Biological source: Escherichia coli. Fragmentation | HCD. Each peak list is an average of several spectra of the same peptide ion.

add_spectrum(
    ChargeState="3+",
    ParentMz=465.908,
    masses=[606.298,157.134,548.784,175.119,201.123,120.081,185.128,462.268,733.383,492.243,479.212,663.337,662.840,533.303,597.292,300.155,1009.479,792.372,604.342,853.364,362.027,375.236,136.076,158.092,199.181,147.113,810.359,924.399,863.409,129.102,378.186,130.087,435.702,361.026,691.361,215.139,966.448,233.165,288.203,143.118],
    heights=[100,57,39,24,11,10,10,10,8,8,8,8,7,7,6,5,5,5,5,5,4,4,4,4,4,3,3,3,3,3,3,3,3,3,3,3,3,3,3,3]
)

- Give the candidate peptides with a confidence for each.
  * AIDLIDEAASSIR and a sodium ion in place of a proton (+21.982 Da), position not fixed by the fragments	99%

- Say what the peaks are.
  606.298 y11^2+
157.134 a2
548.784 y10^2+
175.119 y1
201.123 int SI
185.128 b2
462.268 y4
733.383 y7
492.243 y9^2+
479.212 int DLID(na)
663.337 b6
662.840 y12^2+
533.303 y5
597.292 y11-18^2+
300.155 b3
792.372 b7
604.342 y6
853.364 y8-17
375.236 y3
158.092 y1-17
863.409 b8
435.702 y8^2+
966.448 y9-17
288.203 y2

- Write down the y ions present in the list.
  y1, y2, y3, y4, y5, y6, y7, y8, y9, y10, y11 and y12.

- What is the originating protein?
  Chaperone protein ClpB (clpB, P63284), residues 390 to 402.

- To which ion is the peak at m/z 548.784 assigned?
  m/z 548.784 is identified as y10^2+, representing the last 10 residues (LIDEAASSIR), charge 2+.

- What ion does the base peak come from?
  The peak at m/z 606.298 is assigned to y11^2+, which represents the last 11 residues (DLIDEAASSIR), charge 2+.